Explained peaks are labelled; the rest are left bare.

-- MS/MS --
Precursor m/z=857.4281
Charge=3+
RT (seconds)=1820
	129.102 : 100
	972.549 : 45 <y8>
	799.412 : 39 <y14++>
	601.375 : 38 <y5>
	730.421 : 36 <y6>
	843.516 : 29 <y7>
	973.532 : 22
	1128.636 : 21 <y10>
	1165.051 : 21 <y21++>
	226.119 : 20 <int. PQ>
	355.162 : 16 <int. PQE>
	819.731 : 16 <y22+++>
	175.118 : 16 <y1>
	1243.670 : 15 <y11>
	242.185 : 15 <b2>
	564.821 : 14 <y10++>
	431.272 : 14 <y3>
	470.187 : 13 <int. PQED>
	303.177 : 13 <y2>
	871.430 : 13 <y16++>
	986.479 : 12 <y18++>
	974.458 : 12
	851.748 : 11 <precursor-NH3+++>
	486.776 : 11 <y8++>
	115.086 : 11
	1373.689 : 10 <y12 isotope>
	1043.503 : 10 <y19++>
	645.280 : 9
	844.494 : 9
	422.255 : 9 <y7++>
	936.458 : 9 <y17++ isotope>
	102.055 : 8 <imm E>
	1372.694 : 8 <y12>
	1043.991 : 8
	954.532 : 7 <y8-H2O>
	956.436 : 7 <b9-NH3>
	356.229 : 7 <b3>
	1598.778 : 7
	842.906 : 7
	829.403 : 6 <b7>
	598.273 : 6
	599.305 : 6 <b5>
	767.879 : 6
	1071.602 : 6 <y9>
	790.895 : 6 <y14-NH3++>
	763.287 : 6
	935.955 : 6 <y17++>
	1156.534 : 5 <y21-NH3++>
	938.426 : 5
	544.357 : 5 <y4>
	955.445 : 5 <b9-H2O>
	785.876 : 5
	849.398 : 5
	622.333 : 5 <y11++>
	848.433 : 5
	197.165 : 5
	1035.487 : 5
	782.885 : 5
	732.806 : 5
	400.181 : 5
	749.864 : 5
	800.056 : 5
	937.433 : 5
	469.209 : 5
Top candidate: IKNENTEGSPQEDGVELEGLKQR
Estimated probability: 99%
PTMs: none
Formula: C106H176N32O42
Theoretical neutral mass: 2569.2620 Da
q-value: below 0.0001
Organism: Homo sapiens
Residues the ladder does not order: G8-S9, P10-Q11

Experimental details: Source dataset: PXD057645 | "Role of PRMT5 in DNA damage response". Species: Homo sapiens. Sample conditions: treatment: untreated. Protein cleavage by trypsin. Instrument: Orbitrap Exploris 240; fragmentation: HCD.